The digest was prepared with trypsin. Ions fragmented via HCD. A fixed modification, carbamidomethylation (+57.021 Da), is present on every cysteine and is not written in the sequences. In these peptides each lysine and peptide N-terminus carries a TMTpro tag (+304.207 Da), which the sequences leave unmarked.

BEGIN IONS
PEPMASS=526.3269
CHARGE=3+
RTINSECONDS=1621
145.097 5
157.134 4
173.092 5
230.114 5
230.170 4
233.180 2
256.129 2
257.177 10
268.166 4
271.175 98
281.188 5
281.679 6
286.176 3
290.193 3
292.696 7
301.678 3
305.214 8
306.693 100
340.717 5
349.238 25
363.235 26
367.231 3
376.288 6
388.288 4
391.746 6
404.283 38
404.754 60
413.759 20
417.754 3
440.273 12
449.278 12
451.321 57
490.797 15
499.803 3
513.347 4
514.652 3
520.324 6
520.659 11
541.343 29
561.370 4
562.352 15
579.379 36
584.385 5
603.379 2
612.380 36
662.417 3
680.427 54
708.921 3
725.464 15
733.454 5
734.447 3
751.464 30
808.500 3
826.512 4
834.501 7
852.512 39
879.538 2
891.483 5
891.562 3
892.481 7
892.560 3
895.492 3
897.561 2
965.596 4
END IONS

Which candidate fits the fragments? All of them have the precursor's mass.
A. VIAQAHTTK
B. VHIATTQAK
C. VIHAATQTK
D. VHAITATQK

Option D. Matched b and y ion counts: 2 for A, 10 for B, 9 for C and 19 for D.

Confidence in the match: confident, 99%
Annotated peaks:
* 306.693 = b3++
* 271.175 = b2++
* 404.754 = b5-H2O++
* 451.321 = y1
* 680.427 = y3
* 852.512 = y5
* 404.283 = b1
* 579.379 = y2
* 612.380 = b3
* 751.464 = y4
* 541.343 = b2
* 363.235 = b4++
* 413.759 = b5++
* 725.464 = b4
* 562.352 = y2-NH3
* 490.797 = b7-H2O++
* 449.278 = b6++
* 440.273 = b6-H2O++
* 520.659 = precursor-H2O+++ M+1
* 305.214 = cleaved tag
* 834.501 = y5-H2O
* 376.288 = a1
* 281.679 = y2-NH3++
* 520.324 = precursor-H2O+++
* 145.097 = int(TA-CO)
* 733.454 = y4-H2O
* 340.717 = y3++
* 173.092 = int(TA)
* 230.114 = int(TQ)
* 584.385 = a3
* 513.347 = a2
* 965.596 = y6
* 561.370 = y2-H2O
* 826.512 = b5
* 268.166 = int(AIT-H2O)
* 499.803 = b7++
* 417.754 = y5-H2O++
* 662.417 = y3-H2O
* 808.500 = b5-H2O
* 367.231 = y4-H2O++
* 286.176 = int(AIT)
* 290.193 = y2++
* 879.538 = b6-H2O